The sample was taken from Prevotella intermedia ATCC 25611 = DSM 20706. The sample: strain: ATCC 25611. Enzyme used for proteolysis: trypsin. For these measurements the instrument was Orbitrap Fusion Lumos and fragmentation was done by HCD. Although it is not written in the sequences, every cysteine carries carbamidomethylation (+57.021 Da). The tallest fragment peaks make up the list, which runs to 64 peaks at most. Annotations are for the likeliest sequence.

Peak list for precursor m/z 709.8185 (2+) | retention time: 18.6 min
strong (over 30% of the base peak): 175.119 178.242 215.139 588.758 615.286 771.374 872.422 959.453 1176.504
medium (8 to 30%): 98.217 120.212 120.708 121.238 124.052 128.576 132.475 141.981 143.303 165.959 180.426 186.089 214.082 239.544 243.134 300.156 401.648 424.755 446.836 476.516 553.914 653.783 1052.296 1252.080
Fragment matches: 175.119: y1+; 615.286: y5+; 771.374: y7+; 872.422: y8+; 959.453: y9+; 1176.504: y11+; 588.758: y11++; 243.134: b2+; 300.156: b3+; 215.139: a2+
Possible sequences:
* LEGCSTGVSTHDR, almost certain
Formula: C55H91N19O23S
Error: -2.2 ppm
Cleavages seen: 7 of 12
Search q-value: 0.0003
Protein match: Riboflavin biosynthesis protein RibBA (ribBA, A0A2A6EET6)
Precursor neutral mass: 1417.622 Da
Residues whose order the peaks leave open: L1-E2, G7-V8, S9-D12